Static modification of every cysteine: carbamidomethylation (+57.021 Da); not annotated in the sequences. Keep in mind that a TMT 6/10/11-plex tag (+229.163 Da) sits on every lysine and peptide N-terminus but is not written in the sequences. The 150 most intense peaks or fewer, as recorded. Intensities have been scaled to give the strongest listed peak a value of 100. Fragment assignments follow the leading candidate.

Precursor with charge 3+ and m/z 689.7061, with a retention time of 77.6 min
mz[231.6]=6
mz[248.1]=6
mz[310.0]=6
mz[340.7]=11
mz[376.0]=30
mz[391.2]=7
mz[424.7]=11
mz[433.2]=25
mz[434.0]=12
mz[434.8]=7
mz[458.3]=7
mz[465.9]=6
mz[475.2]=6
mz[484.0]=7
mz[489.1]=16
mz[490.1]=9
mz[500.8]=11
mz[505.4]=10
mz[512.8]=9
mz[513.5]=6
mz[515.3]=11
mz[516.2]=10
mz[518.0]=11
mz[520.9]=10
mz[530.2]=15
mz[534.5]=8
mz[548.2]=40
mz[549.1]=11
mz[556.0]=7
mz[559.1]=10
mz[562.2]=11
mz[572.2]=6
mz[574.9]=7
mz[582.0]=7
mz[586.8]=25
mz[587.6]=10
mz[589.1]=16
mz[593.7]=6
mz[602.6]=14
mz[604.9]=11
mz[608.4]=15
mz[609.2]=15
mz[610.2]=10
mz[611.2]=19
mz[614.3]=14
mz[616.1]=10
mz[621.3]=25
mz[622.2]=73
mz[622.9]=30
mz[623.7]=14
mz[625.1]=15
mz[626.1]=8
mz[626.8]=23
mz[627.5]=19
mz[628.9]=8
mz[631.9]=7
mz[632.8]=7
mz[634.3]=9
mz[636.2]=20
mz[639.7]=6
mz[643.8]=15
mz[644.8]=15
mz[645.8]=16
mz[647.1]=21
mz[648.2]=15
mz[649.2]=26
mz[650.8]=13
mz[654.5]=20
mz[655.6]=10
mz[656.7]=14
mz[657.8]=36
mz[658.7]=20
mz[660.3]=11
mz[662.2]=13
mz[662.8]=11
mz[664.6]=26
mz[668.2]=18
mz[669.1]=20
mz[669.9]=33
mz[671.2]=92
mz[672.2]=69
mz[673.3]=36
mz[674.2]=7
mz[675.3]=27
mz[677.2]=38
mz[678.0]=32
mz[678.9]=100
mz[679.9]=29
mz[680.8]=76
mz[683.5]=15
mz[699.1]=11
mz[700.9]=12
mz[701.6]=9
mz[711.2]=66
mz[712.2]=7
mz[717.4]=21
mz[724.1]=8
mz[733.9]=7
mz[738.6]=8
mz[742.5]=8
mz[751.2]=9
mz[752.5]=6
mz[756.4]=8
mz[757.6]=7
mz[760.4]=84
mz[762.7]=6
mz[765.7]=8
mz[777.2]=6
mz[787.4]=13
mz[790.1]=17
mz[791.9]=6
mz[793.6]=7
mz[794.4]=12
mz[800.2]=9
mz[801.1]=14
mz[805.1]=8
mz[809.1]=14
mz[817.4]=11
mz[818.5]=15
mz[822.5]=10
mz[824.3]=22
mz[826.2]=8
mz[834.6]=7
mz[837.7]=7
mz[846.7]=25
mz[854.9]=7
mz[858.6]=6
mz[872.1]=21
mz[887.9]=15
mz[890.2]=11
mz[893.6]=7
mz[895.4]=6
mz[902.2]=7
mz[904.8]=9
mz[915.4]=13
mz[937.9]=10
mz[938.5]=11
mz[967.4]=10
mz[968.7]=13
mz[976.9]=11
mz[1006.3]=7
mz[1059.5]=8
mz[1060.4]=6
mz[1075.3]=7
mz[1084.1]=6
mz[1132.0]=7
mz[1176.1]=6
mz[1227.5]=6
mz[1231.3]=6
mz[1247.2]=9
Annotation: 376.0 -> y1; 433.2 -> y2; 548.2 -> y3; 711.2 -> y4; 824.3 -> y5; 895.4 -> y6; 854.9 -> y14²⁺; 559.1 -> b3; 915.4 -> b6; 1059.5 -> b8; 586.8 -> b9²⁺; 622.2 -> b10²⁺; 678.9 -> b11²⁺; 760.4 -> b12²⁺; 669.9 -> b11-H2O²⁺; 530.2 -> b8²⁺ or y3-H2O; 549.1 -> y3 M+1; 712.2 -> y4 M+1; 1060.4 -> b8 M+1
What it could be:
* EAELENSGLALYDGK: 90%
Mods: only the fixed ones
Precursor error: +1.3 ppm
Explained intensity: 24%
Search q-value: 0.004
Precursor neutral mass: 2066.096 Da
Residues the ladder does not order: A2-E3, L4-N6, S7-G8

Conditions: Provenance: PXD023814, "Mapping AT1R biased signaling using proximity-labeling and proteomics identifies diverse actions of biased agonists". The origin of the sample is Homo sapiens. The sample: material: cells (streptavidin-enriched proximity-labeled proteins); genotype: doxycycline-inducible AT1R-APEX overexpression; extract: biotin-streptavidin enrichment; method: TMT multiplexed labeling, Orbitrap. Digested with trypsin. Acquired with CID fragmentation. Fragment m/z values are accurate only to about 0.5.